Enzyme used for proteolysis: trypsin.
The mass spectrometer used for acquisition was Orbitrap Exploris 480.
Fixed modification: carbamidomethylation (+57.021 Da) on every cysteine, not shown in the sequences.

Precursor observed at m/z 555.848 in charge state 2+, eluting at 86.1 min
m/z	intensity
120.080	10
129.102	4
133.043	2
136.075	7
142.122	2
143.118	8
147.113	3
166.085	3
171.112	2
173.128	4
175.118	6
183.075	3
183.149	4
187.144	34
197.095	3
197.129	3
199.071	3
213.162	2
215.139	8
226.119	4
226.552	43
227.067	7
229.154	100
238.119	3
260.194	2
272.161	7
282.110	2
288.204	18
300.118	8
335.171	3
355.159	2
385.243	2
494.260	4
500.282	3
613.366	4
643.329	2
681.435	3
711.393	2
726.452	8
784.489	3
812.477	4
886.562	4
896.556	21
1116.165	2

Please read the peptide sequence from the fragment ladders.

The neutral mass of the precursor (m/z 555.848, 2+) is 1109.681 Da.

Here is the y series, read from the C-terminus and starting from water plus a proton (19.018):
y1 175.118: +156.100 = R
y2 288.204: +113.086 = L/I
y4 500.282: +212.078 = a gap that fits D + P (order open)
y5 613.366: +113.084 = L/I
y6 726.452: +113.086 = L/I
y8 896.556: +170.104 = a gap that fits A + V, or G + L/I (order open)
Gap between the last y ion and the whole peptide (MH+): 214.13 = a gap that fits L/I + T (order open)

b series from the N-terminal end, starting value H+ (1.007):
b2 215.139: +214.132 = a gap that fits L/I + T (order open)
b3 272.161: +57.022 = G
b4 385.243: +113.082 = L/I

So far the sequence reads {214.132}GLLL{212.078}LR, with masses in place of the unread parts. L = Leu or Ile.

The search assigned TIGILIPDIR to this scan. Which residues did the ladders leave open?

214.132: TI, 214.132 by calculation
212.078: PD, 212.080 by calculation
The peptide's calculated mass is 1109.681 Da.

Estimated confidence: confident, 99%
Ions assigned:
175.118	y1+
187.144	a2+
197.129	b2-H2O+
215.139	b2+
272.161	b3+
288.204	y2+
385.243	b4+
500.282	y4+
613.366	y5+
726.452	y6+
896.556	y8+